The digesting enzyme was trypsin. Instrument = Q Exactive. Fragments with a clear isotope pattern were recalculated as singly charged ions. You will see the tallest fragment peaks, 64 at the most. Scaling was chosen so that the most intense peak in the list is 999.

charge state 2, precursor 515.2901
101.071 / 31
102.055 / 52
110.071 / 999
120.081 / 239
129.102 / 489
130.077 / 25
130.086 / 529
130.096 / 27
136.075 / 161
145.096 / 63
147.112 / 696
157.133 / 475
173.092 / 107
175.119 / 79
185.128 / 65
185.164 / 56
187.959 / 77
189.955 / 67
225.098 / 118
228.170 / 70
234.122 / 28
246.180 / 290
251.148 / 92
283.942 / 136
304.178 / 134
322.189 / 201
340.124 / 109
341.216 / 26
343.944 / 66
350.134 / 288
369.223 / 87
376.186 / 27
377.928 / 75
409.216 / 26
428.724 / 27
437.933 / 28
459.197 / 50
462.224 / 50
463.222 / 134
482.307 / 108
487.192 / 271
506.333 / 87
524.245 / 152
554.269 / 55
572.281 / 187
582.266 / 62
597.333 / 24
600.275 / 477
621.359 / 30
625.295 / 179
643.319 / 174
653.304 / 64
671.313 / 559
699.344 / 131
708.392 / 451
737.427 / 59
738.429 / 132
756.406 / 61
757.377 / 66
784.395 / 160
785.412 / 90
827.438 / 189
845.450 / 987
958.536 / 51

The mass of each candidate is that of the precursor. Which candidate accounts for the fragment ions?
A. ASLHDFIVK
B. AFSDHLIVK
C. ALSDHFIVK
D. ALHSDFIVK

Answer: D (ALHSDFIVK).

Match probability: 99%
Matched peaks: 110.071 immonium H; 120.081 immonium F; 129.102 y1-H2O; 130.086 y1-NH3; 147.112 y1; 157.133 a2; 185.128 b2; 225.098 HS internal; 228.170 y2-H2O; 246.180 y2; 251.148 LH internal; 304.178 b3-H2O; 322.189 b3; 340.124 HSD internal; 350.134 SDF internal; 376.186 DFI internal; 409.216 b4; 487.192 HSDF internal; 506.333 y4; 524.245 b5; 621.359 y5; 643.319 a6; 653.304 b6-H2O; 671.313 b6; 708.392 y6; 756.406 a7; 784.395 b7; 827.438 y7-H2O; 845.450 y7; 958.536 y8